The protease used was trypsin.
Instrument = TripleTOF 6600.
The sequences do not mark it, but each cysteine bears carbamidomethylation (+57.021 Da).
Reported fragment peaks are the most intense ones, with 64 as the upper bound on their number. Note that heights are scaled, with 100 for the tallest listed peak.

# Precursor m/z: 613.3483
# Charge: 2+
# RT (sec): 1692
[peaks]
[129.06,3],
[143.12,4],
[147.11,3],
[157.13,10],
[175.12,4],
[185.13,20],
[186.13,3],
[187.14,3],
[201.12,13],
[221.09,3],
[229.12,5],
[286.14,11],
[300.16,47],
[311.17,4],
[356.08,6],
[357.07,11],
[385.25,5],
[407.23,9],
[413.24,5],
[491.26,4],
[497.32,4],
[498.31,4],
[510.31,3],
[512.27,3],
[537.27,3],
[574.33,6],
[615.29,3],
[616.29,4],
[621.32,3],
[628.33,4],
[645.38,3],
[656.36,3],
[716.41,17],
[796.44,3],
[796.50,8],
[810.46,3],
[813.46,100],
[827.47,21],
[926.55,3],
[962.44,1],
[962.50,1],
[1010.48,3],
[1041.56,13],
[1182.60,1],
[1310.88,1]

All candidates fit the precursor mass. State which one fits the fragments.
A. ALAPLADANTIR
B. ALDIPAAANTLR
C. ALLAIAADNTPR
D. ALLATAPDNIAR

Which one? B, ALDIPAAANTLR.

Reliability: almost certain, 99%
Fragment ions: 175.12 = y1 +R, 574.33 = y5, 645.38 = y6 +A, 716.41 = y7 +A, 813.46 = y8 +P, 407.23 = y8 2+, 926.55 = y9 +I, 1041.56 = y10 +D, 185.13 = b2 +AL, 300.16 = b3 +D, 413.24 = b4 +I, 796.44 = y8-NH3, 157.13 = a2, 385.25 = a4, 311.17 = int(PAAA)